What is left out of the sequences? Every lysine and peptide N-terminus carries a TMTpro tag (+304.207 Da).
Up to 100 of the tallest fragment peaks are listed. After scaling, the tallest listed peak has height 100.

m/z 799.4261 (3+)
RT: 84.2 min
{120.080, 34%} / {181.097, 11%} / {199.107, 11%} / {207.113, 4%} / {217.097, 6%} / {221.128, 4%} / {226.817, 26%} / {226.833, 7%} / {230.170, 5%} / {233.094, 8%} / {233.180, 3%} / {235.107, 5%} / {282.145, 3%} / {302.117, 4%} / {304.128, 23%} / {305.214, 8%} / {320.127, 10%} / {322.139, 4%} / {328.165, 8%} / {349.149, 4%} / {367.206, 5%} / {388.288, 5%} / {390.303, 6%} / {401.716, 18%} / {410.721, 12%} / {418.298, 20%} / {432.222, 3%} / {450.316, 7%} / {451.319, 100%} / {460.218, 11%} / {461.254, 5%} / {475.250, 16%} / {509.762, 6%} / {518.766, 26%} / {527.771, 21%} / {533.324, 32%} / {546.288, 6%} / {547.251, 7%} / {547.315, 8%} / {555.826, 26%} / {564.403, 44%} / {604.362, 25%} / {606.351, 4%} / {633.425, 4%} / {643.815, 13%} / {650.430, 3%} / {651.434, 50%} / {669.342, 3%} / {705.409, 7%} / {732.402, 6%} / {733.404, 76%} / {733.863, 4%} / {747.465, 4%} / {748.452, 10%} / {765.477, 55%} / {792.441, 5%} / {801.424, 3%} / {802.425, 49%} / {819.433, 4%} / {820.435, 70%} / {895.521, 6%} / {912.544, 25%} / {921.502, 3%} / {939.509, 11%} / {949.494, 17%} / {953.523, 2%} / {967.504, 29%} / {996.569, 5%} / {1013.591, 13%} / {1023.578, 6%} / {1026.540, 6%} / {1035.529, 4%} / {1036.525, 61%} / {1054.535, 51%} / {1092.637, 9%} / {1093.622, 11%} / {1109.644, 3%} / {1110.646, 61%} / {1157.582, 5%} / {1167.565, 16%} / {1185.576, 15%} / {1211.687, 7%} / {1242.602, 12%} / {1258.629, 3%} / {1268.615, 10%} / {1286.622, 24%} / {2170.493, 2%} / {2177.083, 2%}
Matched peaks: 451.32 = y1 | 733.40 = b4 | 820.44 = b5 | 1110.65 = y7 | 1036.53 = b7-H2O | 765.48 = y4 | 1054.54 = b7 | 651.43 = y3 | 802.43 = b5-H2O | 564.40 = y2 | 120.08 = Imm-F | 533.32 = b2 | 967.50 = b6 | 555.83 = y7^2 | 912.54 = y5 | 604.36 = b3 | 1286.62 = b9 | 304.13 = int(SFS-H2O) | 418.30 = b1 | 949.49 = b6-H2O | 1167.57 = b8-H2O | 1185.58 = b8 | 1013.59 = y6 | 181.10 = int(TP-H2O) | 1093.62 = y7-NH3 | 939.51 = a6 | 460.22 = int(PTFN) | 199.11 = int(TP) | 748.45 = y4-NH3 | 320.13 = int(SMT) | 1268.62 = b9-H2O | 1092.64 = y7-H2O | 547.32 = y7-NH3^2 | 305.21 = whole tag | 233.09 = int(MT) | 1211.69 = y8 | 547.25 = int(PTFNS) | 705.41 = a4 | 895.52 = y5-NH3 | 1026.54 = a7 | 390.30 = a1 | 217.10 = int(SF-H2O) | 1157.58 = a8 | 792.44 = a5 | 235.11 = int(SF) | 996.57 = y6-NH3 | 322.14 = int(SFS) | 606.35 = y8^2 | 747.47 = y4-H2O | 349.15 = int(FNS) | 207.11 = int(SF-CO) | 633.43 = y3-H2O | 302.12 = int(SMT-H2O) | 1258.63 = a9
Rank 1: IDAESFSMTPTFNSLK
Certainty: very strong
Competing matches: none close
Modifications: only the fixed ones; Chemical formula: C95[13C]14H172N20[15N]4O33S; Mass error: -1.1 ppm; Matched intensity: 82%; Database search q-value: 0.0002; Source protein: Transketolase-like pyrimidine-binding domain-containing protein (Bd3475, Q6MHR5); Residues: 224-239; Species: Bdellovibrio bacteriovorus

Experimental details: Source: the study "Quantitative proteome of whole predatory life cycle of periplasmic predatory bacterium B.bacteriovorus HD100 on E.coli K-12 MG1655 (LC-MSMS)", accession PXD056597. Organism(s): Bdellovibrio bacteriovorus HD100. Sample details: strain: HD100 and K-12 MG1655; material: cell pellet; genotype: wild type; medium: Ca/HEPES buffer. Protease: trypsin. MS/MS acquired on Orbitrap Fusion Lumos.